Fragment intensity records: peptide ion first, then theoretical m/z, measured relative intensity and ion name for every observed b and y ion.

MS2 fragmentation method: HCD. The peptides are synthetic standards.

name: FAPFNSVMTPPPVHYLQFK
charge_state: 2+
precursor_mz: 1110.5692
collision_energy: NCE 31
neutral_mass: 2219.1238
         m/z         Int.   annotation
     219.113          3.0           b2
     294.181          5.0           y2
     316.166          5.0           b3
     422.240          3.0           y3
     463.234          3.0           b4
     535.324          7.0           y4
     577.277          2.0           b5
     613.340          3.0       y10^2+
     664.309          4.0           b6
     698.387          9.0           y5
     763.377          2.0           b7
     835.446         12.0           y6
     934.515          1.0           y7
     995.466          2.0           b9
    1001.516          6.0       y17^2+
    1031.567          9.0           y8
    1128.620         23.0           y9
    1225.673        100.0          y10
    1326.720         21.0          y11
    1457.761         18.0          y12
    1556.829          6.0          y13
    1643.861          5.0          y14
    1757.904          1.0          y15
//

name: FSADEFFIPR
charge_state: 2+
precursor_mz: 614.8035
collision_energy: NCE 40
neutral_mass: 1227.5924
         m/z         Int.   annotation
     175.119         30.0           y1
     235.108         31.0           b2
     272.172        100.0           y2
     385.256         28.0           y3
     421.172          8.0           b4
     532.324         64.0           y4
     550.214          6.0           b5
     679.393         83.0           y5
     697.283          4.0           b6
     808.435         79.0           y6
     923.462         59.0           y7
     994.499         70.0           y8
    1081.531         55.0           y9
//

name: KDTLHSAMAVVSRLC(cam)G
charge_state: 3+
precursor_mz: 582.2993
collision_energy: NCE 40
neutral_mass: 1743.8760
         m/z         Int.   annotation
     173.092         11.7        b3^2+
     236.070         15.0           y2
     244.129         16.7           b2
     298.164         31.7        b5^2+
     341.680         26.7        b6^2+
     346.181          5.0        y6^2+
     349.154          8.3           y3
     377.198         28.3        b7^2+
     442.718         13.3        b8^2+
     458.261         11.7           b4
     478.237          8.3        b9^2+
     505.255          6.7           y4
     592.287         80.0           y5
     595.320         11.7           b5
     691.356        100.0           y6
     753.389         13.3           b7
     790.424         56.7           y7
     861.461         46.7           y8
     884.429          6.7           b8
     955.467         11.7           b9
     992.502         18.3           y9
    1063.539         11.7          y10
    1150.571         10.0          y11
//

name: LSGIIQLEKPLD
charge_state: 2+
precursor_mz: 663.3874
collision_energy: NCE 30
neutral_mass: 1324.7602
         m/z         Int.   annotation
     134.045          3.0           y1
     201.123         30.0           b2
     247.129          6.0           y2
     258.145         85.0           b3
     344.182         85.0           y3
     371.229        100.0           b4
     421.735          4.0        y7^2+
     472.277         51.0           y4
     478.277         10.0        y8^2+
     540.327          2.0       b10^2+
     601.319         36.0           y5
     606.845          1.0       y11^2+
     612.372         30.0           b6
     714.403         55.0           y6
     725.456          6.0           b7
     842.462         52.0           y7
     854.498          6.0           b8
     955.546         80.0           y8
     982.593          4.0           b9
    1068.630          3.0           y9
    1079.646          2.0          b10
    1125.651         17.0          y10
    1212.683         12.0          y11
//

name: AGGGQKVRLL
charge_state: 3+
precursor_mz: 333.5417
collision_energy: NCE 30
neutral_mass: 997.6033
         m/z         Int.   annotation
     129.066         18.0           b2
     132.102          7.0           y1
     186.087         19.0           b3
     243.109          7.0           b4
     245.186          4.0           y2
     314.729          8.0        y5^2+
     378.758          4.0        y6^2+
     401.287         43.0           y3
     407.269         18.0        y7^2+
     435.780         38.0        y8^2+
     464.290        100.0        y9^2+
     500.355         97.0           y4
     628.450         86.0           y5
     756.509          8.0           y6
     813.531          7.0           y7
//

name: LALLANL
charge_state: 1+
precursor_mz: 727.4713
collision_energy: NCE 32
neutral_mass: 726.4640
         m/z         Int.   annotation
     185.128         38.0           b2
     246.145         13.0           y2
     298.213        100.0           b3
     317.182          4.0           y3
     411.297         14.0           b4
     430.266          4.0           y4
     482.334          7.0           b5
     543.350          2.0           y5
     596.377          3.0           b6
//

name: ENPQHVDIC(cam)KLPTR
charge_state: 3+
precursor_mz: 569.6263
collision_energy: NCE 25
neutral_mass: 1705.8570
         m/z         Int.   annotation
     175.119          2.0           y1
     243.655          2.0        y4^2+
     244.093         18.0           b2
     307.703          2.0        y5^2+
     373.219         22.0           y3
     387.718          5.0        y6^2+
     444.260         23.0        y7^2+
     486.303         14.0           y4
     501.774          5.0        y8^2+
     551.308          9.0        y9^2+
     606.263          1.0           b5
     611.288          2.0       b10^2+
     614.398          8.0           y5
     619.837         23.0       y10^2+
     667.830          4.0       b11^2+
     683.867          4.0       y11^2+
     732.393        100.0       y12^2+
     774.429          3.0           y6
     789.414          1.0       y13^2+
     820.358          5.0           b7
     933.442          2.0           b8
    1002.540          1.0           y8
    1093.473          1.0           b9
//

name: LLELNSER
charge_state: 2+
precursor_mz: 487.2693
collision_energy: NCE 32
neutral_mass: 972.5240
         m/z         Int.   annotation
     175.119          8.0           y1
     227.175         24.0           b2
     304.162          2.0           y2
     356.218          6.0           b3
     391.194          5.0           y3
     505.237         18.0           y4
     618.321         35.0           y5
     747.363        100.0           y6
     860.447         21.0           y7
//

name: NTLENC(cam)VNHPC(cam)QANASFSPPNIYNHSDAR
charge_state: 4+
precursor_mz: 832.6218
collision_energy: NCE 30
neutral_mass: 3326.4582
         m/z         Int.   annotation
     175.119          1.0           y1
     216.098         20.0           b2
     246.156         24.0           y2
     329.182         10.0           b3
     448.215          2.0           y4
     458.225          4.0           b4
     545.257          2.0        y9^2+
     585.274          5.0           y5
     593.784          8.0       y10^2+
     642.310        100.0       y11^2+
     685.826         11.0       y12^2+
     699.317          6.0           y6
     802.876          2.0       y14^2+
     833.040          3.0       y22^3+
     838.395          4.0       y15^2+
     862.380         14.0           y7
     895.416          2.0       y16^2+
     919.407          1.0       y24^3+
     975.464          4.0           y8
    1089.507          2.0           y9
    1123.506          4.0       y20^2+
    1186.560         21.0          y10
    1283.613         24.0          y11
    1370.645          7.0          y12
//

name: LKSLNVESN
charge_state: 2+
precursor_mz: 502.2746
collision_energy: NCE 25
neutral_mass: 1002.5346
         m/z         Int.   annotation
     133.061        100.0           y1
     220.093         70.0           y2
     242.186         20.0           b2
     349.135         15.0           y3
     392.732          5.0        b7^2+
     442.302         10.0           b4
     448.204         10.0           y4
     556.345         10.0           b5
     562.247         10.0           y5
     655.414         35.0           b6
     762.363         15.0           y7
     784.456         60.0           b7
     871.488         40.0           b8
     890.458         15.0           y8
//

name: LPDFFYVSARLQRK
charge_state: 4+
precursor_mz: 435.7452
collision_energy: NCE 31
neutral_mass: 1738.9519
         m/z         Int.   annotation
     147.113          1.0           y1
     211.144          3.0           b2
     326.171          8.0           b3
     386.251          6.0        y6^2+
     429.767        100.0        y7^2+
     431.272          2.0           y3
     473.239         12.0           b4
     479.301         68.0        y8^2+
     542.963          2.0       y13^3+
     560.833         26.0        y9^2+
     620.308         11.0           b5
     634.367          7.0       y10^2+
     707.901          7.0       y11^2+
     765.415          7.0       y12^2+
     783.371          4.0           b6
//